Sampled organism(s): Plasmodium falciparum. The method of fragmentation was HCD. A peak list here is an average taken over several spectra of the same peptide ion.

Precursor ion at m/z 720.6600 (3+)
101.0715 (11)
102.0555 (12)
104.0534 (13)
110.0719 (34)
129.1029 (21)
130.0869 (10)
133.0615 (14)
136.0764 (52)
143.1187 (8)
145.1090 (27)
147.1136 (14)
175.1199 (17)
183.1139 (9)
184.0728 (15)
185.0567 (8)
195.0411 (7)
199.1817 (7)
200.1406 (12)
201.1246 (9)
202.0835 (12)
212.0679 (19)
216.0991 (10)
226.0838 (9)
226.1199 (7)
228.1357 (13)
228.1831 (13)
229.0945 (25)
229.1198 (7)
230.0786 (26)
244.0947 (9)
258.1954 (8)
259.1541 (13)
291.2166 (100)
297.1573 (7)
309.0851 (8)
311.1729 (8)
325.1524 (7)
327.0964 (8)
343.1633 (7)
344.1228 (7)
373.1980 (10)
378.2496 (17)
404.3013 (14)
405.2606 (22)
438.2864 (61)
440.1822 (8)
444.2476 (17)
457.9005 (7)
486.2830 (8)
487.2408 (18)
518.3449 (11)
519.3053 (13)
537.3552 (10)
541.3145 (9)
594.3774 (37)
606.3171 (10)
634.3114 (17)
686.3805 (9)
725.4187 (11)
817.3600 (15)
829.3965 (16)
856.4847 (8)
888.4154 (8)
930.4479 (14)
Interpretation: (+144.10)-NNNFDNNNDNDMGVFK(+144.10)
Match probability: 99%
Modified residues: an iTRAQ 4-plex tag on the N-terminus and an iTRAQ 4-plex tag on K16; Chemical formula: C84[13C]6H134N26[15N]2O32S; Monoisotopic mass: 2158.9582 Da; Explained intensity: 34%; Bonds covered: 9 of 15
Peak annotations:
291.2166 y1
438.2864 y2
537.3552 y3
594.3774 y4
725.4187 y5
259.1541 b1
373.1980 b2
487.2408 b3
634.3114 b4
606.3171 a4
344.1228 int DNN
104.0534 immonium M
145.1090 whole tag